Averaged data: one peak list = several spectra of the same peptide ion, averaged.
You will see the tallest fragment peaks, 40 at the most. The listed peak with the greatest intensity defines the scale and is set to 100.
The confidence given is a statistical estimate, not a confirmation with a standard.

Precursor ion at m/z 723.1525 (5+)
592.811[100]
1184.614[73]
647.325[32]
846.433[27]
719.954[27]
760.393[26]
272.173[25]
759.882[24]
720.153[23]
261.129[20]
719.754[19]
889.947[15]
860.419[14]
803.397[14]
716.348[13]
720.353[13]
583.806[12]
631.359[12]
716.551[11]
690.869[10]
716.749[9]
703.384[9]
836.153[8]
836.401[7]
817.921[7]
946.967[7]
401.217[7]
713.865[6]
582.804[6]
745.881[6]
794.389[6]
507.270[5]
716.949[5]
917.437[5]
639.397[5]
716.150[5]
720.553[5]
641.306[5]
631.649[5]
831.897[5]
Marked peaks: y2+ (272.173) | y3+ (401.217) | y11++ (631.359) | y13++ (703.384) | y14+++ (507.270) | y15++ (817.921) | y16++ (846.433) | y17++ (889.947) | y18++ (946.967) | y18+++ (631.649) | b10++ (582.804) | b11++ (647.325) | b14++ (759.882) | b15++ (803.397) | b16++ (860.419) | b17++ (917.437) | b15-H2O++ (794.389) | prec-NH3^5 (719.754) | prec-NH3^5 isotope (719.954) | prec-NH3^5 2nd isotope (720.153) | prec-NH3^5 3rd isotope (720.353) | b14++ isotope (760.393)
Leading candidate: RDVRPPAGWEEPGASNNSGDNGSPKAPRPVDEPR
Assignment confidence: 90%
Lower-ranked matches: none
Modified residues: none; Molecular formula: C151H235N51O53; Intensity explained: 52%; Bonds covered: 13 of 33; Protein match: ATP-dependent zinc metalloprotease FtsH (ftsH, P0AAI3); Residues: 596-629; Organism: Escherichia coli; Residues the ladder does not order: R1-E10, P12-A14, G22-S23, P24-D31, P33-R34

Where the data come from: The sample originates from Escherichia coli. Acquired with HCD fragmentation.